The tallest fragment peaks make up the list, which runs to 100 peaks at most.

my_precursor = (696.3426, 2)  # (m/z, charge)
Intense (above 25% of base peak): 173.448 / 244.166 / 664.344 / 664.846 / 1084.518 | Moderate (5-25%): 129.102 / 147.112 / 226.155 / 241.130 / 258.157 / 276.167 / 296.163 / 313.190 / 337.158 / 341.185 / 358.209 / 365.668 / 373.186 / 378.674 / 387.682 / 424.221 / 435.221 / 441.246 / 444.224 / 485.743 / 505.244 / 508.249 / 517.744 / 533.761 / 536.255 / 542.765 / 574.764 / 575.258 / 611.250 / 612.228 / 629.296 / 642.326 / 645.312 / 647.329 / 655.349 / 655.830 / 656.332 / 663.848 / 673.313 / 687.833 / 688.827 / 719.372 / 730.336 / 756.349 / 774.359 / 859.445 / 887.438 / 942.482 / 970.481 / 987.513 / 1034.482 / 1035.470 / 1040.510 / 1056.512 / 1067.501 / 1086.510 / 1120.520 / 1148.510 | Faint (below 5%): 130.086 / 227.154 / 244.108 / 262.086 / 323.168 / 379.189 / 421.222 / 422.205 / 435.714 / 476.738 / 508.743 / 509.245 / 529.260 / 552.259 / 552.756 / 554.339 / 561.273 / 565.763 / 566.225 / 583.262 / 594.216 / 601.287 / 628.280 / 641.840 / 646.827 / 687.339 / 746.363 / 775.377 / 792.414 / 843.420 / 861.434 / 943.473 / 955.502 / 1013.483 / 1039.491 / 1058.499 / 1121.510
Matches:
1) TRN(deam)YHTLM(ox)NPK [0.99]
Modifications: deamidation on N3 and oxidation on M8; Precursor error: +3.1 ppm; From protein: Major outer membrane protein (HMPREF0397_1003, D5RCR8); Location: 112-122; Taxon: Fusobacterium nucleatum; Observed mass: 1390.671 Da; Residues whose order the peaks leave open: T1-R2
Peak identities: y1-H2O+ (129.10); y1-NH3+ (130.09); y1+ (147.11); y2-H2O+ (226.16); b2-NH3+ (241.13); y2+ (244.17); b2+ (258.16); b5++ (337.16); y3-NH3+ (341.19); y3+ (358.21); b3+ (373.19); b6-H2O++ (378.67); b6++ (387.68); b7-H2O++ (435.22); b7-NH3++ (435.71); y4-CH4SO+ (441.25); b7++ (444.22); y4+ (505.24); b8-H2O++ (508.74); b8++ (517.74); b4+ (536.26); b9-H2O++ (565.76); b9++ (574.76); a5+ (645.31); prec-CH4SO++ (664.34); prec-CH4SO++ isotope (664.85); b5+ (673.31); prec-H2O++ (687.34); prec-NH3++ (687.83); y6+ (719.37); a6+ (746.36); b6-H2O+ (756.35); b6+ (774.36); a7+ (859.45); b7+ (887.44); y8-CH4SO+ (955.50); b8-CH4SO+ (970.48); b8+ (1034.48); b9-CH4SO+ (1084.52); a9+ (1120.52); b9+ (1148.51)

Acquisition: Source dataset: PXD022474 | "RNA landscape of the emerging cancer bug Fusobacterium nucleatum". Biological source: Fusobacterium nucleatum subsp. nucleatum ATCC 23726. Sample conditions: strain: ATCC 23726. Protease used: trypsin. Instrument: Orbitrap Fusion (fragmentation by HCD).